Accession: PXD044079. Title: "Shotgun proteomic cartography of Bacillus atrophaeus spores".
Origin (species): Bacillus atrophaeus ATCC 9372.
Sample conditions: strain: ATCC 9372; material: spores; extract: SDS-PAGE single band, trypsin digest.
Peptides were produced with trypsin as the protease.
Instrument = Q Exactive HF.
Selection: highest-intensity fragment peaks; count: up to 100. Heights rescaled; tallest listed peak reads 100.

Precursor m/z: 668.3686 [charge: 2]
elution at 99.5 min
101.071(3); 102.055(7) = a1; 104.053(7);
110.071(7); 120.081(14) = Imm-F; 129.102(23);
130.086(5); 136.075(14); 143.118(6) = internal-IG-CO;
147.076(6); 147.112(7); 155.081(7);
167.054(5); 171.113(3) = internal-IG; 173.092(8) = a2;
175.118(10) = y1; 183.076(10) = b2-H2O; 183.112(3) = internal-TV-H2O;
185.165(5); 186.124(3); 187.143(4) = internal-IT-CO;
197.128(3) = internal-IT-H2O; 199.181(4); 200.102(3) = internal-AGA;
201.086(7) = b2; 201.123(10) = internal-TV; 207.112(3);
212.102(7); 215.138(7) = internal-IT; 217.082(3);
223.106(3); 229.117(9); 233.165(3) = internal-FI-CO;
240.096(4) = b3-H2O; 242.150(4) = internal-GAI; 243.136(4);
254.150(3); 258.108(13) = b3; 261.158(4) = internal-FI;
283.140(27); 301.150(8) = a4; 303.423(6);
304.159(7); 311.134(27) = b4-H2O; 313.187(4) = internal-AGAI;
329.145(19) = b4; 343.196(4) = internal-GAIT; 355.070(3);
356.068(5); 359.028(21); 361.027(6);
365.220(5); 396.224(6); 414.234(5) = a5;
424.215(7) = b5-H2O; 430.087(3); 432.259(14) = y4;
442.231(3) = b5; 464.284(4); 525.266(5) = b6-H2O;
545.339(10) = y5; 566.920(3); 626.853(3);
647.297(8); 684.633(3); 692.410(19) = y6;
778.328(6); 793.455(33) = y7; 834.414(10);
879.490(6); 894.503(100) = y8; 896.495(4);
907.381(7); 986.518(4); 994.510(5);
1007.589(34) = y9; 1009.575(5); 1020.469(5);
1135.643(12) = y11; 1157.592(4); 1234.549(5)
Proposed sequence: EAGAITTFIGTVR - almost certain, 99%
Mods: none
Calculated monoisotopic mass: 1334.7194 Da
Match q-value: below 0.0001
Protein: Molybdenum cofactor biosynthesis protein MoaE (BATR1942_04915, A0ABM5LVQ2)
Position in protein: 24-36
Observed mass: 1334.723 Da
Order not fixed by the main ion series: E1-A2, G10-V12
Probably co-isolated: GSITLDGKDVLEMEVDER (3+, m/z 669.33): y2 304.159, y5 647.297, y7 907.381, b10 986.518, y8 1020.469